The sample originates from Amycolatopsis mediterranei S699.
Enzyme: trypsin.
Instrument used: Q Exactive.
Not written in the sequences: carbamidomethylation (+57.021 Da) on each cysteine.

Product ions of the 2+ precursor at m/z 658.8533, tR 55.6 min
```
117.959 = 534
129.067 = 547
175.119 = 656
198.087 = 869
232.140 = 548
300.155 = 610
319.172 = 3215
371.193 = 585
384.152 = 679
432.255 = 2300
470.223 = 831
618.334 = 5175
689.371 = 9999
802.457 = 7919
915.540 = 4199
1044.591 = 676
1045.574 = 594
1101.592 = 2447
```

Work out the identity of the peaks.
175.119: y1+
232.140: y2+
319.172: y3+
432.255: y4+
618.334: y5+
689.371: y6+
802.457: y7+
915.540: y8+
1044.591: y9+
1101.592: y10+
198.087: b3-H2O+
384.152: b5-H2O+
129.067: int AG
300.155: int GEL
371.193: int AGEL

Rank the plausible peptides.
GSAGELLAWLSGR
P(correct): 99%

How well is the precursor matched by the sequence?
Against the calculated m/z of 658.8515, the error is +2.7 ppm.

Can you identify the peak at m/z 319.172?
m/z 319.172 is due to y3+, that is, the last 3 residues (SGR), charge 1+.